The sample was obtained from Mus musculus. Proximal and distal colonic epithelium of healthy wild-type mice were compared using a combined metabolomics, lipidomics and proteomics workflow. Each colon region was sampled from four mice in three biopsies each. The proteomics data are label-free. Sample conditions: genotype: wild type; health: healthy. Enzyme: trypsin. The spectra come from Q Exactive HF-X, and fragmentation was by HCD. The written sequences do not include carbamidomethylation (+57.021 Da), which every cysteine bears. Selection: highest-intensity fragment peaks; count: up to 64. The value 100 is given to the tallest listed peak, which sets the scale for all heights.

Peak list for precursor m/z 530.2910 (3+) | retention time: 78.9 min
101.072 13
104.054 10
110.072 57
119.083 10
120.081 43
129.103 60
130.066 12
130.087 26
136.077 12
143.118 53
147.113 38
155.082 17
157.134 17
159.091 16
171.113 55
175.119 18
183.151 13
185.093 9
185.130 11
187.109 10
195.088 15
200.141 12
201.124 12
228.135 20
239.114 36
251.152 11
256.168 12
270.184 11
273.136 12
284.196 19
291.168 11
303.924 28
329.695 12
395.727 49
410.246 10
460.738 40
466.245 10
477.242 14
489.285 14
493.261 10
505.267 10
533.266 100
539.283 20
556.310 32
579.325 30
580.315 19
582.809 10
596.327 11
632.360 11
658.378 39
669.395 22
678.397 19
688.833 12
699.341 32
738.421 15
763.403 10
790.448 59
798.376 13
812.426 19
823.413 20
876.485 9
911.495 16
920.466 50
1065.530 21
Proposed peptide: KGLEQIPGFQCLAK
Estimated confidence: fairly confident
PTMs: only the fixed ones
Monoisotopic mass: 1587.8443 Da
Mass error: +4.3 ppm
Explained intensity: 27%
From protein: Serine hydrolase RBBP9 (Rbbp9, O88851)
Location: 29-42
Measured neutral mass: 1587.851 Da
Stretches of unproven order: K1-Q5, G8-A13
Peak assignments:
m/z 129.10: y1-H2O
m/z 920.47: y8
m/z 120.08: immonium F
m/z 460.74: y8++
m/z 147.11: y1
m/z 556.31: b5
m/z 130.09: y1-NH3
m/z 669.40: b6
m/z 823.41: y7
m/z 539.28: b5-NH3
m/z 101.07: immonium Q
m/z 200.14: y2-H2O
m/z 201.12: y2-NH3